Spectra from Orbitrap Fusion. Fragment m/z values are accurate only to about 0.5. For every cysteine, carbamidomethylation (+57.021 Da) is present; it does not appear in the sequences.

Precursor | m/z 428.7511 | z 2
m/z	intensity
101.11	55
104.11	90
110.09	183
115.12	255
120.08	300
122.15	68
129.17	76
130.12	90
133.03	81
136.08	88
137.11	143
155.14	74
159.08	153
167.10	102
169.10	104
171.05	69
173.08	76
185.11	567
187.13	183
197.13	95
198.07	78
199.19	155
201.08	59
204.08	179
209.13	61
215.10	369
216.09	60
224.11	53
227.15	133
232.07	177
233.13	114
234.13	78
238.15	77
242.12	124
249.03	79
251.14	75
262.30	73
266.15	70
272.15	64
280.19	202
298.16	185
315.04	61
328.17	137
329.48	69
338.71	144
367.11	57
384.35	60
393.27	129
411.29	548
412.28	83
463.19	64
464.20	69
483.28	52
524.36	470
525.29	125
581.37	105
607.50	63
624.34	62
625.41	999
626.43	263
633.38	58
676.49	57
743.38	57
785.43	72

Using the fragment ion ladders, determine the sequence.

The precursor m/z of 428.7511 at charge 2+ translates to a neutral mass of 855.488 Da.

y ladder as read from the C-terminus, with water plus a proton (19.018) as the base:
y ion 185.11: +166.09 = residues left unassigned
y ion 298.16: +113.05 = L/I
y ion 411.29: +113.13 = L/I
y ion 524.36: +113.07 = L/I
y ion 625.41: +101.05 = T
y ion 785.43: +160.02 = C(+57.02)
The whole peptide (MH+) lies 71.06 above the last y ion, matching A

From these steps alone: ACTLLL<gap 166.09>. Each L may be isoleucine.

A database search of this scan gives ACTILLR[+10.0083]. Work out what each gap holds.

Gap 166.09 -> R[+10.0083] (166.109)
The whole peptide comes to 855.488 Da, against 855.488 measured.

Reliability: confident
Explained peaks:
167.10  y1-H2O
185.11  y1
204.08  a2
232.07  b2
280.19  y2-H2O
298.16  y2
315.04  b3-H2O
393.27  y3-H2O or y6^2
411.29  y3
412.28  y3+i
524.36  y4
525.29  y4+i
607.50  y5-H2O
625.41  y5
626.43  y5+i
785.43  y6